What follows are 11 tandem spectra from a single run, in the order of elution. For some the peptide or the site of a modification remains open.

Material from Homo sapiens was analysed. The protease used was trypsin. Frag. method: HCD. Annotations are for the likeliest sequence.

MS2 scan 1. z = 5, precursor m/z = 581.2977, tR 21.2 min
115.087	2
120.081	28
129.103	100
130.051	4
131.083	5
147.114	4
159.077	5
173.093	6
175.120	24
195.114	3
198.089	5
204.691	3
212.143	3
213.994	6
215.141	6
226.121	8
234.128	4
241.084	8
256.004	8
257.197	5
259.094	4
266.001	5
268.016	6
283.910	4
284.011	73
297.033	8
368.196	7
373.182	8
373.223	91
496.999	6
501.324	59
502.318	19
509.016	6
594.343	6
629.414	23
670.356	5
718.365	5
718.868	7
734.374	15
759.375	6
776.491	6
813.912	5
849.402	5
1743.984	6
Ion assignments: [(175.120, "y1"), (373.223, "y3"), (501.324, "y4"), (629.414, "y5"), (776.491, "y6"), (718.365, "y12++"), (130.051, "b1"), (373.182, "b3"), (670.356, "b12++"), (734.374, "b13++"), (131.083, "int(SA-CO)"), (159.077, "int(SA)"), (226.121, "int(QP)"), (241.084, "int(EE-H2O)"), (257.197, "int(KK)"), (259.094, "int(EE)"), (120.081, "imm. F"), (718.868, "y12++ M+1")]
Peptide: (ac)-SSRKQGSQPRGQQSAEEENFKKPTR
Est. probability: 90%

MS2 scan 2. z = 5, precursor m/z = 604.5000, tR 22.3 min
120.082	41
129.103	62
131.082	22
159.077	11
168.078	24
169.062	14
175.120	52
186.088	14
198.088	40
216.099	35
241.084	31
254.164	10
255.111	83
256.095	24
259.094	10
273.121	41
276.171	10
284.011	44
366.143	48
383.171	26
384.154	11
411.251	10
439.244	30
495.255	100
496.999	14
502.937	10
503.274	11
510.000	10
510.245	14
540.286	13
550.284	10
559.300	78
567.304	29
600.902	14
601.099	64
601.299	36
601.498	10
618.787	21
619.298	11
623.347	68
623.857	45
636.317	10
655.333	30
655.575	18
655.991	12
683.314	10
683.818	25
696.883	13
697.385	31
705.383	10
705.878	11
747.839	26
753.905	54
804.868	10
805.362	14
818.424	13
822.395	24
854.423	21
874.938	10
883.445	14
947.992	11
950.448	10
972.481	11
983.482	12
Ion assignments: [(175.120, "y1"), (495.255, "y8++"), (559.300, "y9++"), (623.347, "y10++"), (696.883, "y11++"), (753.905, "y12++"), (502.937, "y12+++"), (818.424, "y13++"), (186.088, "b2"), (273.121, "b3"), (972.481, "y8-NH3"), (168.078, "b2-H2O"), (169.062, "b2-NH3"), (255.111, "b3-H2O"), (256.095, "b3-NH3"), (383.171, "b4-H2O"), (384.154, "b4-NH3"), (822.395, "b8-NH3"), (950.448, "b9-NH3"), (618.787, "b12-H2O++"), (683.314, "b13-H2O++"), (747.839, "b14-H2O++"), (600.902, "parent-H2O^5"), (601.099, "parent-NH3^5"), (131.082, "int(SA-CO)"), (159.077, "int(SA)"), (198.088, "int(SQ-H2O)"), (216.099, "int(SQ)"), (241.084, "int(EE-H2O)"), (254.164, "int(PR)"), (259.094, "int(EE)"), (276.171, "int(FK)"), (439.244, "int(QPRG)"), (567.304, "int(PRGQQ)"), (120.082, "imm. F"), (503.274, "y12+++ M+1"), (601.299, "parent-NH3^5 M+1"), (601.498, "parent-NH3^5 M+2")]
Peptide: QGSQPRGQQSAEEENFKKPTRSNMQR
Est. probability: 90%

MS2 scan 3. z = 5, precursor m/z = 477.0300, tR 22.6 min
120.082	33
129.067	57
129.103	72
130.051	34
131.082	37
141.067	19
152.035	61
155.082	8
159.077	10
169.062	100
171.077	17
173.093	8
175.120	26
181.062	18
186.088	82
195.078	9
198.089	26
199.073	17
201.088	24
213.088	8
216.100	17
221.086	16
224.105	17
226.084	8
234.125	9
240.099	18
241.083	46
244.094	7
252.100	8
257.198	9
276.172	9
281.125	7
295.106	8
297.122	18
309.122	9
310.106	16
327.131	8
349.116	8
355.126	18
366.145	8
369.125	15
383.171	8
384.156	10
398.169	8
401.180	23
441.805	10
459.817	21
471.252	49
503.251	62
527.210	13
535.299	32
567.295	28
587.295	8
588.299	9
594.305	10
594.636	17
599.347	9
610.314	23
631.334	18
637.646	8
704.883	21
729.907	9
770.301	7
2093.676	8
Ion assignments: [(175.120, "y1"), (503.251, "y8++"), (567.295, "y9++"), (704.883, "y11++"), (594.305, "y14+++"), (186.088, "b2"), (401.180, "b4"), (587.295, "y5-CH4SO"), (471.252, "y8-CH4SO++"), (535.299, "y9-CH4SO++"), (169.062, "b2-NH3"), (297.122, "b3-NH3"), (383.171, "b4-H2O"), (384.156, "b4-NH3"), (349.116, "int(SNM(ox))"), (120.082, "imm. F"), (594.636, "y14+++ M+1")]
Peptide: GQQSAEEENFKKPTRSNM(ox)QR
Est. probability: 90%

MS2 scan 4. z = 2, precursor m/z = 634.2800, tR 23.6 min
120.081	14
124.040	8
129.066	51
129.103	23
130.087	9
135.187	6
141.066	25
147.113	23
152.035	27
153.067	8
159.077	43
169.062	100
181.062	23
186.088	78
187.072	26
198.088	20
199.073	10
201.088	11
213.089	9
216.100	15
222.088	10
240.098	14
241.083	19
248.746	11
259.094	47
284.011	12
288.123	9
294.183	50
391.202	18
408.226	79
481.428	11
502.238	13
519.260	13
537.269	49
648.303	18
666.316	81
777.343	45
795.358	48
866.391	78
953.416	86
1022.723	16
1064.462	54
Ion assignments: [(147.113, "y1"), (294.183, "y2"), (408.226, "y3"), (537.269, "y4"), (666.316, "y5"), (795.358, "y6"), (866.391, "y7"), (953.416, "y8"), (186.088, "b2"), (129.103, "y1-H2O"), (130.087, "y1-NH3"), (391.202, "y3-NH3"), (519.260, "y4-H2O"), (648.303, "y5-H2O"), (777.343, "y6-H2O"), (1064.462, "y9-H2O"), (169.062, "b2-NH3"), (141.066, "int(SA-H2O)"), (159.077, "int(SA)"), (201.088, "int(AE)"), (241.083, "int(EE-H2O)"), (259.094, "int(EE)"), (288.123, "int(Q(deam)SA)"), (120.081, "imm. F")]
Peptide: GQQ(deam)SAEEENFK
Est. probability: 55%
Runners-up: GQ(deam)QSAEEENFK (35%); GQQSAEEENFK picked at isotope +1 (5%)

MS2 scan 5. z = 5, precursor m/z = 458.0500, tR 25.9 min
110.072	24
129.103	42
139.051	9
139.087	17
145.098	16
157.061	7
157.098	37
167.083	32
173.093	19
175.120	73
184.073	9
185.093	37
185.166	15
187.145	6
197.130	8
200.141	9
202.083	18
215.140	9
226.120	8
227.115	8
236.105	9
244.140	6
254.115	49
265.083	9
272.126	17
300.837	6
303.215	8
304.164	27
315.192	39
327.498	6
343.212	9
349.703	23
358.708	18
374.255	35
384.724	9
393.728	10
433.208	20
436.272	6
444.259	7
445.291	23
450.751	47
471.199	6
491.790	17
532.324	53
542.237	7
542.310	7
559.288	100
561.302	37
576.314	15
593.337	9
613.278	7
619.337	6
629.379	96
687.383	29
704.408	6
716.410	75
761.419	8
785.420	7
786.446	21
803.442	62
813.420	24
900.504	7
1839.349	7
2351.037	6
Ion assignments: [(175.120, "y1"), (303.215, "y2"), (374.255, "y3"), (445.291, "y4"), (532.324, "y5"), (629.379, "y6"), (315.192, "y6++"), (716.410, "y7"), (358.708, "y7++"), (803.442, "y8"), (900.504, "y9"), (450.751, "y9++"), (300.837, "y9+++"), (244.140, "b2"), (343.212, "b3"), (444.259, "b4"), (559.288, "b5"), (687.383, "b6"), (786.446, "b7"), (393.728, "b7++"), (593.337, "b11++"), (349.703, "y7-H2O++"), (227.115, "b2-NH3"), (384.724, "b7-H2O++"), (491.790, "b9-H2O++"), (145.098, "int(TA-CO)"), (157.098, "int(PS-CO)"), (167.083, "int(PS-H2O)"), (173.093, "int(TA)"), (184.073, "int(NS-H2O)"), (185.093, "int(PS)"), (187.145, "int(LT-CO)"), (197.130, "int(LT-H2O)"), (200.141, "int(AK)"), (202.083, "int(NS)"), (215.140, "int(LT)"), (254.115, "int(PSS-H2O)"), (272.126, "int(PSS)")]
Peptide: SRVTDKVLTANSNPSSPSAAKR
Est. probability: 99%

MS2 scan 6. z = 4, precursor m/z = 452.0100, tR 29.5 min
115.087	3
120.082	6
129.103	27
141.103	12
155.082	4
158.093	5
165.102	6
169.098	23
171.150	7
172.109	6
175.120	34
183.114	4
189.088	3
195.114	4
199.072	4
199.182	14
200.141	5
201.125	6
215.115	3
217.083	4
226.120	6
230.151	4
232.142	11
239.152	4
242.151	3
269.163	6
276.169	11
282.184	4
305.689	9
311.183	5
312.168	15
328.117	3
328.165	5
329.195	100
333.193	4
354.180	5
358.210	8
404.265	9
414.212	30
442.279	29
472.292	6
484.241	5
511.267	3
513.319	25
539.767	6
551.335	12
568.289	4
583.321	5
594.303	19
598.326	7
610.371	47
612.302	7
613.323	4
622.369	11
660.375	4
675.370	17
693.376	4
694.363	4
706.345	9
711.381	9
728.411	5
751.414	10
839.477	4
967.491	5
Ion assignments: [(175.120, "y1"), (232.142, "y2"), (329.195, "y3"), (165.102, "y3++"), (442.279, "y4"), (513.319, "y5"), (610.371, "y6"), (305.689, "y6++"), (230.151, "b2"), (358.210, "b4"), (583.321, "b6"), (711.381, "b7"), (839.477, "b8"), (598.326, "b11++"), (158.093, "y1-NH3"), (215.115, "y2-NH3"), (311.183, "y3-H2O"), (312.168, "y3-NH3"), (693.376, "b7-H2O"), (141.103, "int(PA-CO)"), (155.082, "int(GP)"), (169.098, "int(PA)"), (226.120, "int(PQ)"), (282.184, "int(PAL)"), (354.180, "int(PQQ)")]
Peptide: KTAGPQQKNLEPALPGR
Est. probability: 99%

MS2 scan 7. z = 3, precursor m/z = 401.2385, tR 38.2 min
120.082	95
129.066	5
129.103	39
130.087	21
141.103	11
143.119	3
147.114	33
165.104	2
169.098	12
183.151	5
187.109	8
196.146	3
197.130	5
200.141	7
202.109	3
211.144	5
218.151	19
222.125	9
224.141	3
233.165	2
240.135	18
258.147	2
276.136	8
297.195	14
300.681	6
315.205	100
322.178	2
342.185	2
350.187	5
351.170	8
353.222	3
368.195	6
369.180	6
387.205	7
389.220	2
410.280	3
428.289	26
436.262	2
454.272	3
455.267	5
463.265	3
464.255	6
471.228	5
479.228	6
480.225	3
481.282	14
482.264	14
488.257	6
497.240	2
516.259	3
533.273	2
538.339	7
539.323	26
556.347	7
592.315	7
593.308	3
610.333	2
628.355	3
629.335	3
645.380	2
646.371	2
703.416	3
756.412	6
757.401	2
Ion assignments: [(147.114, "y1"), (218.151, "y2"), (315.205, "y3"), (428.289, "y4"), (556.347, "y5"), (703.416, "y6"), (129.103, "y1-H2O"), (130.087, "y1-NH3"), (200.141, "y2-H2O"), (297.195, "y3-H2O"), (410.280, "y4-H2O"), (539.323, "y5-NH3"), (240.135, "b2-NH3"), (368.195, "b3-H2O"), (369.180, "b3-NH3"), (481.282, "b4-H2O"), (482.264, "b4-NH3"), (628.355, "b5-H2O"), (629.335, "b5-NH3"), (756.412, "b6-H2O"), (141.103, "int(PA-CO)"), (169.098, "int(PA)"), (183.151, "int(LP-CO)"), (211.144, "int(LP)"), (258.147, "int(KQ(deam))"), (276.136, "int(FQ)"), (389.220, "int(LFQ)"), (120.082, "imm. F")]
Peptide: QKQ(deam)LFQLPAK
Est. probability: 80%
Runners-up: Q(deam)KQLFQLPAK (15%)
Positional isomers that this scan does not fully resolve.

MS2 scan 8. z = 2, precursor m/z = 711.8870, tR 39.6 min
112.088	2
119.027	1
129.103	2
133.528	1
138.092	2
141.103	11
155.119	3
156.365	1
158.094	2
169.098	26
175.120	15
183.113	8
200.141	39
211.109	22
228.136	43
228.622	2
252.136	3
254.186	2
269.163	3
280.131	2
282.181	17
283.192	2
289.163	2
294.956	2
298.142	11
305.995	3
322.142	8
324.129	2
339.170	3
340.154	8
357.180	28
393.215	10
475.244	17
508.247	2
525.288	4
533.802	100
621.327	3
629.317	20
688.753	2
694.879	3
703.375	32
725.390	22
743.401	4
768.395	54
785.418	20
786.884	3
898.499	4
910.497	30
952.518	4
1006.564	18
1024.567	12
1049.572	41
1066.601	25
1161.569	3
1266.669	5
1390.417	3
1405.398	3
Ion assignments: [(175.120, "y1"), (289.163, "y3"), (475.244, "y4"), (785.418, "y7"), (393.215, "y7++"), (898.499, "y8"), (1066.601, "y10"), (533.802, "y10++"), (228.136, "b2"), (357.180, "b3"), (158.094, "y1-NH3"), (768.395, "y7-NH3"), (952.518, "y9-NH3"), (1049.572, "y10-NH3"), (525.288, "y10-NH3++"), (211.109, "b2-NH3"), (339.170, "b3-H2O"), (340.154, "b3-NH3"), (508.247, "b5-NH3"), (621.327, "b6-NH3"), (200.141, "a2"), (703.375, "parent-NH3++"), (141.103, "int(PA-CO)"), (169.098, "int(PA)"), (280.131, "int(EPA-H2O)"), (282.181, "int(PAL)"), (298.142, "int(EPA)"), (112.088, "imm. R-NH3")]
Peptide: NLEPALPGRWGGR
Est. probability: 99%

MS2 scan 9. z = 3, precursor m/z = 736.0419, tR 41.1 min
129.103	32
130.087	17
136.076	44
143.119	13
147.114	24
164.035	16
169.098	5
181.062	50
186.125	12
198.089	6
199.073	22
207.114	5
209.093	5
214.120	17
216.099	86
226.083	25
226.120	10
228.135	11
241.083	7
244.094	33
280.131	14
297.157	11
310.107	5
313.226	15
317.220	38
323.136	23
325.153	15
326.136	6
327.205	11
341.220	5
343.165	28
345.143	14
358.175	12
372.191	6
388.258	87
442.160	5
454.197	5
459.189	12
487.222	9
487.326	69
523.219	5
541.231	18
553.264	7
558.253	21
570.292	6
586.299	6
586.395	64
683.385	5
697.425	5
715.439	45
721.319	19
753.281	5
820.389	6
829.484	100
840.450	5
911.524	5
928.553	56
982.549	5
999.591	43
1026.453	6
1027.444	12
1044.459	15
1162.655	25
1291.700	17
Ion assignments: [(147.114, "y1"), (317.220, "y3"), (388.258, "y4"), (487.326, "y5"), (586.395, "y6"), (715.439, "y7"), (829.484, "y8"), (928.553, "y9"), (999.591, "y10"), (1162.655, "y11"), (1291.700, "y12"), (129.103, "y1-H2O"), (130.087, "y1-NH3"), (697.425, "y7-H2O"), (911.524, "y9-NH3"), (1027.444, "b9-NH3"), (186.125, "int(VN-CO)"), (198.089, "int(NT-H2O)"), (214.120, "int(VN)"), (216.099, "int(NT)"), (226.083, "int(NE-H2O)"), (228.135, "int(VAG)"), (244.094, "int(NE)"), (325.153, "int(VNE-H2O)"), (327.205, "int(VVAG)"), (341.220, "int(VAGI)"), (343.165, "int(VNE)"), (358.175, "int(DNK)"), (372.191, "int(NKE)"), (136.076, "imm. Y")]
Peptide: (ac)-SRGNTDNKEYAVNEVVAGIK
Est. probability: 95%

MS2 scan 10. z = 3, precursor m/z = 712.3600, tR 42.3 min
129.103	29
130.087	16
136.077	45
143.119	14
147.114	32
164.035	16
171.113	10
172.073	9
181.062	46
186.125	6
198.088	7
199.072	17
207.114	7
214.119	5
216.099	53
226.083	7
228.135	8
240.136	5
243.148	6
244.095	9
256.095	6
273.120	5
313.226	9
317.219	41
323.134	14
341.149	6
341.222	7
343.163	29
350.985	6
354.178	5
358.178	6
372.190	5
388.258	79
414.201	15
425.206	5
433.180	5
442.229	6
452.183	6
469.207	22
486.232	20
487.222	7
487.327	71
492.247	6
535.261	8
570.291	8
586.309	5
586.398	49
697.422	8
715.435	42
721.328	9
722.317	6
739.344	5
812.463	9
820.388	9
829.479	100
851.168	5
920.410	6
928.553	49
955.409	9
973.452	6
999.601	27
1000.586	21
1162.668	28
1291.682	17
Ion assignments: [(147.114, "y1"), (317.219, "y3"), (388.258, "y4"), (487.327, "y5"), (586.398, "y6"), (715.435, "y7"), (829.479, "y8"), (928.553, "y9"), (999.601, "y10"), (1162.668, "y11"), (1291.682, "y12"), (216.099, "b2"), (273.120, "b3"), (486.232, "b5"), (487.222, "b9++"), (129.103, "y1-H2O"), (130.087, "y1-NH3"), (697.422, "y7-H2O"), (812.463, "y8-NH3"), (198.088, "b2-H2O"), (199.072, "b2-NH3"), (256.095, "b3-NH3"), (469.207, "b5-NH3"), (955.409, "b9-H2O"), (143.119, "int(AV-CO)"), (171.113, "int(AV)"), (172.073, "int(GN)"), (186.125, "int(NV-CO)"), (214.119, "int(NV)"), (226.083, "int(NE-H2O)"), (228.135, "int(VAG)"), (244.095, "int(NE)"), (341.222, "int(VAGI)"), (343.163, "int(VNE)"), (414.201, "int(AVNE)"), (492.247, "int(KEYA)"), (136.077, "imm. Y")]
Peptide: SQGNVDN(deam)KEYAVNEVVAGIK
Est. probability: 85%
Runners-up: SQGN(deam)VDNKEYAVNEVVAGIK (10%)
Positional isomers that this scan does not fully resolve.

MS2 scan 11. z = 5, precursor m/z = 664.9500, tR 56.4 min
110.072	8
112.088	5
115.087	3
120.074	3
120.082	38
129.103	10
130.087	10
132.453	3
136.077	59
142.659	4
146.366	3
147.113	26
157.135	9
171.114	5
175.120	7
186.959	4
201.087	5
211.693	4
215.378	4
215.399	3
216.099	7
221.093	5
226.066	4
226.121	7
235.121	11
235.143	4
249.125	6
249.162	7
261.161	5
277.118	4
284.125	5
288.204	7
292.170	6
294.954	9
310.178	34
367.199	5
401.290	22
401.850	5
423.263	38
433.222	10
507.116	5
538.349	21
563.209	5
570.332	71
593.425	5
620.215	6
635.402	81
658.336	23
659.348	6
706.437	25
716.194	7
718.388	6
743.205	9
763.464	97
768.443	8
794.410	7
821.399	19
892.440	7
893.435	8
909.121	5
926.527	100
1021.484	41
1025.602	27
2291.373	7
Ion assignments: [(175.120, "y1"), (288.204, "y2"), (401.290, "y3"), (538.349, "y4"), (635.402, "y5"), (706.437, "y6"), (763.464, "y7"), (926.527, "y8"), (1025.602, "y9"), (277.118, "b2"), (433.222, "b3"), (658.336, "b5"), (821.399, "b6"), (892.440, "b7"), (1021.484, "b8"), (261.161, "y4-NH3++"), (249.125, "a2"), (201.087, "int(AE)"), (216.099, "int(SQ)"), (221.093, "int(YG)"), (226.121, "int(PQ)"), (235.121, "int(HP)"), (284.125, "int(PDA)"), (110.072, "imm. H"), (112.088, "imm. R-NH3"), (120.082, "imm. F"), (136.077, "imm. Y")]
Peptide: FERPQYAEILLAHPDAPMSQVYGAPHLLR picked at isotope +1
Est. probability: 90%